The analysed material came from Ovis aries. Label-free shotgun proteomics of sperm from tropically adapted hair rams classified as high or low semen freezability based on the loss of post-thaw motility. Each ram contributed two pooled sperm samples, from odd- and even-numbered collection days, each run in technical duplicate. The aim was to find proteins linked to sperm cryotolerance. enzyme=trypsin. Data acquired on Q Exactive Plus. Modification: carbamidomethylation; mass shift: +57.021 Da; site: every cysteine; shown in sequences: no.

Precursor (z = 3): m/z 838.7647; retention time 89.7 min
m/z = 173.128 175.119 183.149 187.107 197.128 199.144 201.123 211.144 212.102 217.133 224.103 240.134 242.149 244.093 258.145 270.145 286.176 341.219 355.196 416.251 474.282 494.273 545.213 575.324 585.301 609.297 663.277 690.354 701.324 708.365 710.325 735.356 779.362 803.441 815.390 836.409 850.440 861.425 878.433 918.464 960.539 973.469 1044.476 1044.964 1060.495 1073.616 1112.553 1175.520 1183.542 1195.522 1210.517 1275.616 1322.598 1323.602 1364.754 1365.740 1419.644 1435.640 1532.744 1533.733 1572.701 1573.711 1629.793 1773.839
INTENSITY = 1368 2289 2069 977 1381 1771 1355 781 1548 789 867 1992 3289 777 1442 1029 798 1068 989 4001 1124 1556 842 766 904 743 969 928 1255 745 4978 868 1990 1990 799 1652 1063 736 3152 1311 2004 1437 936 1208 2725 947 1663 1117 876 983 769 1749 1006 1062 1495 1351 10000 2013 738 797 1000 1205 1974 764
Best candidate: AAVVSSLLGSPLPFDSHTCTLWR, high, 99%
Elemental formula: C113H176N30O33S | Precursor error: -0.6 ppm | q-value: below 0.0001 | Neutral mass: 2513.272 Da
Assigned peaks:
| m/z | ion |
|---|---|
| 175.12 | y1 |
| 474.28 | y3 |
| 575.32 | y4 |
| 735.36 | y5 |
| 836.41 | y6 |
| 973.47 | y7 |
| 1060.50 | y8 |
| 1175.52 | y9 |
| 1322.60 | y10 |
| 1419.64 | y11 |
| 710.33 | y11(2+) |
| 1532.74 | y12 |
| 1629.79 | y13 |
| 815.39 | y13(2+) |
| 1773.84 | y15 |
| 242.15 | b3 |
| 341.22 | b4 |
| 701.32 | y11-H2O(2+) |
| 878.43 | y15-H2O(2+) |
| 173.13 | int(SL-CO) |
| 183.15 | int(PL-CO) |
| 187.11 | int(VS) |
| 199.14 | int(VV) |
| 201.12 | int(SL) |
| 211.14 | int(PL) |
| 240.13 | int(LGS-H2O) |
| 258.15 | int(LGS) |
| 286.18 | int(VVS) |
| 355.20 | int(LGSP) |
| 1323.60 | y10 13C |